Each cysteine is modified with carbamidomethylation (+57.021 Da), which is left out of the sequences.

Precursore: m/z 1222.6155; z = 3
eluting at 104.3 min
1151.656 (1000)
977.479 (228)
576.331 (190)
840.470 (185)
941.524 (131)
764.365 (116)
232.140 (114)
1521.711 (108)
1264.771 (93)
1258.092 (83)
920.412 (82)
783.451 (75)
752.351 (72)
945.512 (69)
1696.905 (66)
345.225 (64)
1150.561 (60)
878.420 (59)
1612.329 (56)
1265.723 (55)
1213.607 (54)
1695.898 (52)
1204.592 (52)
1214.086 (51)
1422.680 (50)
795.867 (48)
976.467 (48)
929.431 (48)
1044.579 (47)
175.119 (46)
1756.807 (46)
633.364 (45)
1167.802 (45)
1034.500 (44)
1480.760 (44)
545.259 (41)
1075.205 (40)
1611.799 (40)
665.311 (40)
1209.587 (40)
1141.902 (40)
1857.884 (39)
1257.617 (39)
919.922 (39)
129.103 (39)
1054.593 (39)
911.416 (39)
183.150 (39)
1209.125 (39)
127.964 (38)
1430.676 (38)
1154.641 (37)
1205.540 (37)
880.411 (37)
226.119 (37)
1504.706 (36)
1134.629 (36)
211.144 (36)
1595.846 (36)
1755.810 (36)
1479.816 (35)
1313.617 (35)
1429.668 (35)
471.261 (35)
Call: HAGDLGNVNVGDDGTVSFTITDSQIPLTGPNNIIGR at M+1 [likely] or HAGDLGNVNVGDDGTVSFTITDSQ[Deamidated]IPLTGPNNIIGR [long shot]
Precursor neutral mass: 3664.825 Da (M+1 peak)
Peak identities, taking the likeliest candidate: y1 = 175.119; internal IP-CO = 183.150; internal IP = 211.144; y2 = 232.140; y3 = 345.225; y9^2+ = 471.261; y11^2+ = 576.331; b7 = 665.311; b16-H2O^2+ = 752.351; b8 = 764.365; y7 = 783.451; b17-H2O^2+ = 795.867; y8 = 840.470; b9 = 878.420; b19-H2O^2+ = 919.922; b19-NH3^2+ = 920.412; y9 = 941.524; b20-H2O^2+ = 976.467; b10 = 977.479; b11 = 1034.500; y10 = 1054.593; y11-NH3 = 1134.629; y11 = 1151.656; y14 = 1479.816; b16 = 1521.711; y16 = 1695.898; y16 isotope = 1696.905; b18 = 1755.810; b18 isotope = 1756.807

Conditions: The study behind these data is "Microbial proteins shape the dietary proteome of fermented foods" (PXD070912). Conditions of this sample: material: tempeh; extract: SDS lysate, S-Trap tryptic peptides. Proteolysis: trypsin. Tandem mass spectra were obtained on Orbitrap Exploris 480 by means of HCD fragmentation.